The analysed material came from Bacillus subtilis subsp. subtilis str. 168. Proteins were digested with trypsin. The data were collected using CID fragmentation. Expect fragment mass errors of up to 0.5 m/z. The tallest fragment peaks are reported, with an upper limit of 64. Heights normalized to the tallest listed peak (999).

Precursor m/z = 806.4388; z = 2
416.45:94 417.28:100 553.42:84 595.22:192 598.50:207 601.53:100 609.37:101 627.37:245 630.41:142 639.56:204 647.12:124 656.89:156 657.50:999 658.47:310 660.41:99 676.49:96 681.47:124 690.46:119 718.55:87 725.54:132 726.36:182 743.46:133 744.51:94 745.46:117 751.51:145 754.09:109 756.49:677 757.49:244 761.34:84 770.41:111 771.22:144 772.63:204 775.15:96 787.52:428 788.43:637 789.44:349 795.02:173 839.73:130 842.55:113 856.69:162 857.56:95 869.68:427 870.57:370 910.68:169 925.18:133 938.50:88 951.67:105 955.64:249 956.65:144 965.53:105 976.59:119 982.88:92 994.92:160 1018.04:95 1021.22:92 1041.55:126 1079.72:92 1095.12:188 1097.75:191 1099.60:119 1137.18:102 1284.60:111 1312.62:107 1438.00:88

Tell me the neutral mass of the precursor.
1610.863 Da, from (m/z − 1.00728) × 2.

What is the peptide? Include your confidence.
1) LSGQEDIIVGSPIAGR [almost certain]

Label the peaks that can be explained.
416.45 = y4, 630.41 = b6, 657.50 = y7, 658.47 = y7 M+1, 725.54 = b7-18, 726.36 = b7-17, 743.46 = b7, 756.49 = y8, 757.49 = y8 M+1, 856.69 = b8, 857.56 = b8 M+1, 869.68 = y9, 938.50 = b9-17, 955.64 = b9, 956.65 = b9 M+1, 1079.72 = y11-18, 1097.75 = y11, 1099.60 = b11, 1438.00 = b15

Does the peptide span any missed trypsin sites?
Missed cleavages: none.

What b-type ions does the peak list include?
b6, b7, b8, b9, b11 and b15.